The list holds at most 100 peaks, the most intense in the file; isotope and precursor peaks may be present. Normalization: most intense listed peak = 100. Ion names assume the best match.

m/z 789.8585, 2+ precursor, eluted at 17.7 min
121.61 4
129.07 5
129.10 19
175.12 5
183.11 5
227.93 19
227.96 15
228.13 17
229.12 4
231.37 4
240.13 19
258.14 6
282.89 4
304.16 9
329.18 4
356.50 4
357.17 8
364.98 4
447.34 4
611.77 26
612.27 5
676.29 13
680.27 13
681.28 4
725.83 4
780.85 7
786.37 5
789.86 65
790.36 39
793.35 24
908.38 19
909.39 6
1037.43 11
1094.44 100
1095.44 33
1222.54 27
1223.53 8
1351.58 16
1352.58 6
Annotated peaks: 129.07 -> b2; 175.12 -> y1; 228.13 -> b3; 229.12 -> internal VE; 240.13 -> internal EK-H2O; 258.14 -> internal EK; 304.16 -> y2; 329.18 -> a4; 357.17 -> b4; 611.77 -> y10²⁺; 612.27 -> y10²⁺ isotope; 676.29 -> y11²⁺; 680.27 -> y5; 681.28 -> y5 isotope; 725.83 -> y12²⁺; 780.85 -> prec-H2O²⁺; 786.37 -> b8; 789.86 -> prec²⁺; 790.36 -> prec²⁺ isotope; 793.35 -> y6; 908.38 -> y7; 909.39 -> y7 isotope; 1037.43 -> y8; 1094.44 -> y9; 1095.44 -> y9 isotope; 1222.54 -> y10; 1351.58 -> y11; 1352.58 -> y11 isotope
Proposed peptide: GAVEKGEDLSC(cam)EER
Posterior probability: 99%
Modified residues: carbamidomethylation on C11
Monoisotopic mass: 1577.6992 Da
Precursor error: +2.1 ppm
Cleavages seen: 10 of 13
Protein match: 14-3-3 protein sigma (SFN, A0A0P6J2R7)
Residues: 106-119
Precursor neutral mass: 1577.702 Da

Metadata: The study's record names Mus musculus and Heterocephalus glaber. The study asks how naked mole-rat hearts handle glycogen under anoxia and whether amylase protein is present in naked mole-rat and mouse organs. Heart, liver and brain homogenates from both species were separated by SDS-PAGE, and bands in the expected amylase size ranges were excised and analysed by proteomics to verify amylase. The peptides result from digestion with trypsin. How were the spectra acquired? On Orbitrap Exploris 480, using HCD.